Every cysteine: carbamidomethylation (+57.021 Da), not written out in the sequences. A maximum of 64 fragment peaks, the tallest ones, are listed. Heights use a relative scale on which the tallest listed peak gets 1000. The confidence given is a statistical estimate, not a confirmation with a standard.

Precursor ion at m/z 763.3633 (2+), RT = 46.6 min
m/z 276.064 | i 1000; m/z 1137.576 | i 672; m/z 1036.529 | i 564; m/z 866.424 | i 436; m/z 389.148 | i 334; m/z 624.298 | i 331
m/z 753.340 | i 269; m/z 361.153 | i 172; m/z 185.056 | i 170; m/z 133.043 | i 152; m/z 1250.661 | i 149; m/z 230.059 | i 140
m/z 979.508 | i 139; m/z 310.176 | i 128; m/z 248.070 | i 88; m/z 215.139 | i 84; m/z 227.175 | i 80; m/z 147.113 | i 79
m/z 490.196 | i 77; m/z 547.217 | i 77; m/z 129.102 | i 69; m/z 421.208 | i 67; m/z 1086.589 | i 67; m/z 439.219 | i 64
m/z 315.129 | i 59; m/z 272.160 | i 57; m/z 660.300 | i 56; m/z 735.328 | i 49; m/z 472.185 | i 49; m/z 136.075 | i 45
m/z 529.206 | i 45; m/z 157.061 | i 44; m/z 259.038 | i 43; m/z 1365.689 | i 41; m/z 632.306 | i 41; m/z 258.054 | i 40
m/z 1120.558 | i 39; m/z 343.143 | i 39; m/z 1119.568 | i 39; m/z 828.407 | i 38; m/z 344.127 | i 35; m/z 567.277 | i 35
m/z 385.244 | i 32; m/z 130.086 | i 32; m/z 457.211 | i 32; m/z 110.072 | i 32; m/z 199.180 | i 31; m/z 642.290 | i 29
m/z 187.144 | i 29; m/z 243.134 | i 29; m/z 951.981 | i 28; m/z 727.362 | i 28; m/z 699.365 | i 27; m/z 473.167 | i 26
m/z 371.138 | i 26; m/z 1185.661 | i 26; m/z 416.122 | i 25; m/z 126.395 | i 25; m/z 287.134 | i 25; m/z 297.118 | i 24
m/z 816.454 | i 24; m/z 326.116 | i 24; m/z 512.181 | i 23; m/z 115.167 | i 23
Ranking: {"CDITGLLEGQEYK": "99%"}
Mods: only the fixed ones; Formula: C65H104N16O24S; Monoisotopic mass: 1524.7130 Da; Precursor mass error: -0.6 ppm; Bond coverage: 12 of 12; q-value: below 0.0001; Protein match: Titin (TTN, Q8WZ42); Residues: 16181-16193; Precursor neutral mass: 1524.712 Da
Marked peaks: 129.102: y(1)-H2O; 130.086: y(1)-NH3; 133.043: a(1); 136.075: immonium Y; 147.113: y(1); 187.144: internal IT-CO; 199.180: internal LL-CO; 215.139: internal IT; 227.175: internal LL; 243.134: internal LE; 248.070: a(2); 258.054: b(2)-H2O; 272.160: internal ITG; 276.064: b(2); 297.118: internal EGQ-H2O; 310.176: y(2); 315.129: internal EGQ; 361.153: a(3); 371.138: b(3)-H2O; 385.244: internal ITGL; 389.148: b(3); 421.208: y(3)-H2O; 439.219: y(3); 472.185: b(4)-H2O; 490.196: b(4); 529.206: b(5)-H2O; 547.217: b(5); 567.277: y(4); 624.298: y(5); 632.306: a(6); 642.290: b(6)-H2O; 660.300: b(6); 735.328: y(6)-H2O; 753.340: y(6); 866.424: y(7); 979.508: y(8); 1036.529: y(9); 1119.568: y(10)-H2O; 1120.558: y(10)-NH3; 1137.576: y(10); 1250.661: y(11); 1365.689: y(12)

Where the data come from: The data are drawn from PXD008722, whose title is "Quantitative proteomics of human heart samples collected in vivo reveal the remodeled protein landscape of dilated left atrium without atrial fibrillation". The material is from Homo sapiens. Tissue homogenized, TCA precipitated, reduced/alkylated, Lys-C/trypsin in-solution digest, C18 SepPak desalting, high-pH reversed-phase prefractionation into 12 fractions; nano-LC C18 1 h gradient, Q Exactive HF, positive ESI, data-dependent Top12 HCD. Sample conditions: material: right atrium biopsy; clinical group: mitral valve regurgitation; fraction: 6. Peptides were produced with trypsin as the protease. Acquired with HCD fragmentation.